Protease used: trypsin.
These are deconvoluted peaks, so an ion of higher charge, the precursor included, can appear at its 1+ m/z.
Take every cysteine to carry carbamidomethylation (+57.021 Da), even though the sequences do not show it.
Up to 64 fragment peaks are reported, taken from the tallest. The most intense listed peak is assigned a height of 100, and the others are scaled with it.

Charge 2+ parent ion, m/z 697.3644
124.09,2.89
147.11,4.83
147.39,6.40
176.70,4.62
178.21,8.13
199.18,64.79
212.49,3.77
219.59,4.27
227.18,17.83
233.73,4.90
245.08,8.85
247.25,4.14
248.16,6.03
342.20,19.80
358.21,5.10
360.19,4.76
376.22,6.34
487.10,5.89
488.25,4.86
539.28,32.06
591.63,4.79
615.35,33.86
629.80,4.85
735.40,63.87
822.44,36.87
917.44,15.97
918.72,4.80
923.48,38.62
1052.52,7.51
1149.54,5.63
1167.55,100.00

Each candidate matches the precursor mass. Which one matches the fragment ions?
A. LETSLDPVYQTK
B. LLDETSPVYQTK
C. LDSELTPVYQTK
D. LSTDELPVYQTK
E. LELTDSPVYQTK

Option: B; peptide: LLDETSPVYQTK.

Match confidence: almost certain, 99%
Marked peaks: 1167.55 y10, 199.18 a2, 735.40 y6, 923.48 y8, 822.44 y7, 539.28 y4, 342.20 b3, 227.18 b2, 245.08 internal DE, 1052.52 y9, 376.22 y3, 248.16 y2, 1149.54 y10-H2O, 358.21 y3-H2O, 488.25 internal PVYQ, 147.11 y1, 360.19 internal PVY